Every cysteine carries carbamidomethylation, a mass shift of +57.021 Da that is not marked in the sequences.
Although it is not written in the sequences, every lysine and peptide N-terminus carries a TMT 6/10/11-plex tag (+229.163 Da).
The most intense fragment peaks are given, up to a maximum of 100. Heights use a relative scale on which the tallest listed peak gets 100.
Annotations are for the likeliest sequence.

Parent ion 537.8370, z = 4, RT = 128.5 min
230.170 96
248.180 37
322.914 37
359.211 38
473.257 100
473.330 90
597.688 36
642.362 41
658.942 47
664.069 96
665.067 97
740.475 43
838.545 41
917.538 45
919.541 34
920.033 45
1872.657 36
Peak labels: 230.170: cleaved tag | 359.211: b1+ | 473.257: b2+ | 473.330: y2+ | 658.942: y5++ | 740.475: y6++ | 838.545: y8++
Best match: ENPVYEKKPK
Estimated confidence: 0.99
Matched intensity: 47%; Bonds covered: 5 of 9; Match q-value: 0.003; Protein: Large ribosomal subunit protein uL18 (Rpl5, P47962)

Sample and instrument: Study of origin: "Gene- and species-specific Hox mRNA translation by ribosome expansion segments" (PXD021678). Material from Mus musculus was analysed. Conditions of this sample: strain: C3H/10T1/2; material: cell lysate; extract: 4xS1m aptamer RNA pulldown, RNase A eluate. Peptides were produced with trypsin as the protease. The spectra come from LTQ Orbitrap Elite, and fragmentation was by HCD.